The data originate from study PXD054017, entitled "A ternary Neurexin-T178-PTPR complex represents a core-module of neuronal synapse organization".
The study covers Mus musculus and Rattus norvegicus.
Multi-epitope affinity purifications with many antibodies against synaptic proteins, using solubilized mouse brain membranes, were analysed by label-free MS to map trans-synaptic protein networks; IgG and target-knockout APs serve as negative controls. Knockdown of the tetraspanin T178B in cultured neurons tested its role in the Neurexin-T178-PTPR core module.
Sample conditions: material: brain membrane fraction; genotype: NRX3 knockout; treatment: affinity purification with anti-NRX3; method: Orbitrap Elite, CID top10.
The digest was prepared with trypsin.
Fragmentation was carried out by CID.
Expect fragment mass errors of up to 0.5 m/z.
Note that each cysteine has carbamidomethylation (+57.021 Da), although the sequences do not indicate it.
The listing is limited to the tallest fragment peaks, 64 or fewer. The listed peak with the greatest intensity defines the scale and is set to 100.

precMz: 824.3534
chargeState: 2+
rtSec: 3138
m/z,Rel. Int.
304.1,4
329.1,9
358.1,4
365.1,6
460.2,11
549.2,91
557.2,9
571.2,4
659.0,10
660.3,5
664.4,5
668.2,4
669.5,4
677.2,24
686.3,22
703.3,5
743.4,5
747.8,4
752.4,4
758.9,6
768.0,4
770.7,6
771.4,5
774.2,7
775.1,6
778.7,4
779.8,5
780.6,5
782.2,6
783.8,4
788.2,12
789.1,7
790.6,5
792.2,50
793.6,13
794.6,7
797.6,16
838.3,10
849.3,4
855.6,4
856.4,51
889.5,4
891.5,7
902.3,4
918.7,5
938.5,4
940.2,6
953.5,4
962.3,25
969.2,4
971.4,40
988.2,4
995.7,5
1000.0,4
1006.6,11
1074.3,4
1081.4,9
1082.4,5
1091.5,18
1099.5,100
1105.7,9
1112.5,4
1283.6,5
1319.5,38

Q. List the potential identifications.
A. SQLPMEGLDQPSCDA
P(correct): 99%

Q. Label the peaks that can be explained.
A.
b3	329.1
y3	365.1
y5	549.2
b5	557.2
b6-18	668.2
y6	677.2
b6	686.3
b7	743.4
y7-18	774.2
y7	792.2
b8-18	838.3
b8	856.4
b9-18	953.5
y9	962.3
b9	971.4
y10-17	1074.3
b10-18	1081.4
y10	1091.5
b10	1099.5
b12	1283.6
y12	1319.5